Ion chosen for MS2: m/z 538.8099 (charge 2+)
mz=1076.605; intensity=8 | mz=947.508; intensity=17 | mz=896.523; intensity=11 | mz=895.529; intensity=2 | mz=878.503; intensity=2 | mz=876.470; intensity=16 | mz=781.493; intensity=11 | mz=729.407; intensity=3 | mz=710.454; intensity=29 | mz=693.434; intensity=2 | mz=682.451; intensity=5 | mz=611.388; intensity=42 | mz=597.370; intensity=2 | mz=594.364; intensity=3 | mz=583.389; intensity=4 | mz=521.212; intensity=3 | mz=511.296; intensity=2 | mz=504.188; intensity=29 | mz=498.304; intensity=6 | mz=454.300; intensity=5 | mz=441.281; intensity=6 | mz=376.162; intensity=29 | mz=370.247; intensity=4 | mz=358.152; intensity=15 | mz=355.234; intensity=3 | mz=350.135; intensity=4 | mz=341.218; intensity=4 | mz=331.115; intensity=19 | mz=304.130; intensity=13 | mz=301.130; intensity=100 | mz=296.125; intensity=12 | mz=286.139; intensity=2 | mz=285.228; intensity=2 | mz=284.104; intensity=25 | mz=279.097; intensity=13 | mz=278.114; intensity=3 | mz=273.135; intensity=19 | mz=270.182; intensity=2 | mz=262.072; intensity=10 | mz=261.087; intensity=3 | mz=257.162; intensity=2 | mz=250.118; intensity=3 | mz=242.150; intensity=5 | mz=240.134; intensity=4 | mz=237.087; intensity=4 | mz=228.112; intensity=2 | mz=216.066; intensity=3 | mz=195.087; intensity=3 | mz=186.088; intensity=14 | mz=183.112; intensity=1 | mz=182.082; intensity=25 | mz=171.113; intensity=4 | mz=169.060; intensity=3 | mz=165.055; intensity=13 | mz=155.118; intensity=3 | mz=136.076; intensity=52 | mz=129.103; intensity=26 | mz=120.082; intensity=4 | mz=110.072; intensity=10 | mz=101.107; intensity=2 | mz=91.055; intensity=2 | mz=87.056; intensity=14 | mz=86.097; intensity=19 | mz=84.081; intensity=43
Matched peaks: 182.08 -> y1 +Y, 296.13 -> y2 +N, 257.16 -> b2 +KQ, 370.25 -> b3 +L, 441.28 -> b4 +A, 498.30 -> b5 +G, 611.39 -> b6 +L, 710.45 -> b7 +V, 781.49 -> b8 +A, 895.53 -> b9 +N, 278.11 -> y2-H2O, 279.10 -> y2-NH3, 350.14 -> y3-NH3, 240.13 -> b2-NH3, 594.36 -> b6-NH3, 693.43 -> b7-NH3, 878.50 -> b9-NH3, 101.11 -> a1, 583.39 -> a6, 1076.61 -> precursor, 242.15 -> int LAG, 270.18 -> int GLV, 341.22 -> int AGLV, 355.23 -> int LAGL, 84.08 -> imm K-NH3, 86.10 -> imm L/I, 87.06 -> imm N, 136.08 -> imm Y
Assignment: KQLAGLVANY 99%
Molecular formula: C49H81N13O14
Share of listed intensity explained: 43%
Source protein: Alpha-N-acetylglucosaminidase (NAGLU, P54802)

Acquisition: The sample under study is from Homo sapiens. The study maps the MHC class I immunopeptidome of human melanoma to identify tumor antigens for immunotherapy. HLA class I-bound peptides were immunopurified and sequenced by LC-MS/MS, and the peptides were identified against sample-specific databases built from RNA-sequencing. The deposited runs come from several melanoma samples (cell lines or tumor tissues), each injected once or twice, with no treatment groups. Sample conditions: extract: MHC class I immunoprecipitated peptides. Protease treatment was omitted before the peptides were measured. Note that the instrument was orbitrap.